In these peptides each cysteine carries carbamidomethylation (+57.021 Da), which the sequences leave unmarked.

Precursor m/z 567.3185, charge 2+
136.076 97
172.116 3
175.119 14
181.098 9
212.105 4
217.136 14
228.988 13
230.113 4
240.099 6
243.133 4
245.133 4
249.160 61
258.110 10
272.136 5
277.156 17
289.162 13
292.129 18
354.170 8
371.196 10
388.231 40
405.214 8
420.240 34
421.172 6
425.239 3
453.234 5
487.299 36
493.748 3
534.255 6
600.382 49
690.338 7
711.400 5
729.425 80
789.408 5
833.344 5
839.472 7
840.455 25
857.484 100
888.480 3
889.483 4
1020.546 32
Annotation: nothing assigned
Suggested sequence: none found

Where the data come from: Conditions of this sample: organism: Metallosphaera javensis; material: whole cells; treatment: none (host monoculture). Digestion: trypsin. How were the spectra acquired? On Orbitrap Exploris 480, using HCD.